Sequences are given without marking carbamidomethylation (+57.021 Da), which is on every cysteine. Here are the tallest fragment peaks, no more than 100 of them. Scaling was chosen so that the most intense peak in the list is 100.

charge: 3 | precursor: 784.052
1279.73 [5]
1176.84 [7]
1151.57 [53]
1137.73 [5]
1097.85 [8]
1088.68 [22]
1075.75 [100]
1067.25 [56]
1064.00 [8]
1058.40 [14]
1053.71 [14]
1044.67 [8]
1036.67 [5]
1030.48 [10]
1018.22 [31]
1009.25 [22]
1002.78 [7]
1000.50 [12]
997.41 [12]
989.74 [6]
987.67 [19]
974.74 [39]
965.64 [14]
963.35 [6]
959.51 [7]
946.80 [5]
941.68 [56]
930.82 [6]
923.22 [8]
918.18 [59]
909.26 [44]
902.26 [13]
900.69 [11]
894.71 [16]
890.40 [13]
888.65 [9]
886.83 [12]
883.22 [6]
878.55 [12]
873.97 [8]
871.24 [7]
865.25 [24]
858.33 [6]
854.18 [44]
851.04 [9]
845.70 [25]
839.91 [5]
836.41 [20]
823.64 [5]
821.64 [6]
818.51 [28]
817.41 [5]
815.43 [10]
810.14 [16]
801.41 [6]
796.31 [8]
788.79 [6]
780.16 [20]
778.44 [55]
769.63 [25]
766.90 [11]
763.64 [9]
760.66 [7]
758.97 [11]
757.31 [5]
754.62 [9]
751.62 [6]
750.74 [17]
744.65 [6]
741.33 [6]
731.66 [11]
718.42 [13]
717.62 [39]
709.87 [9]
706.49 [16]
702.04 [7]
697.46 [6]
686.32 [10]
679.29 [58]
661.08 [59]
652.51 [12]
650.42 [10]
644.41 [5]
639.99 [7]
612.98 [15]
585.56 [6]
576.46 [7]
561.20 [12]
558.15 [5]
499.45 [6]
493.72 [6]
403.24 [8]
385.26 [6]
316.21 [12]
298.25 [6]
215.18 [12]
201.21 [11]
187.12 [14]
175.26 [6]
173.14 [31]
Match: TVDSLQASLDAETRSRNEAMR [near certain]
Mods: none
Share of listed intensity explained: 42%
Bond coverage: 11 of 20
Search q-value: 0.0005
Species: Pogona vitticeps
Measured neutral mass: 2349.134 Da
Fragment assignments: a2 173.14, y1 175.26, b2 201.21, b3 316.21, b4-H2O 385.26, b4 403.24, b6 644.41, y11^2+ 661.08, y18^3+ 679.29, y19^3+ 717.62, y20^3+ 750.74, precursor-H2O^3+ 778.44, y14^2+ 818.51, y15^2+ 854.18, y16^2+ 918.18, b17^2+ 923.22, y17-H2O^2+ 965.64, y17^2+ 974.74, b18^2+ 987.67, y18^2+ 1018.22, b10 1030.48, y19^2+ 1075.75, b20^2+ 1088.68

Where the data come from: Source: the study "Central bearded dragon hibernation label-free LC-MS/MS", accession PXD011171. Organism: Pogona vitticeps. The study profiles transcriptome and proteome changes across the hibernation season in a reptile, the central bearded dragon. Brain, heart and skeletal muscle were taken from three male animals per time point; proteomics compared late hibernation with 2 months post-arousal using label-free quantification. Protease used: trypsin. Mass spectrometer: Orbitrap Fusion Lumos. The fragment scans are low resolution (about ±0.5 m/z).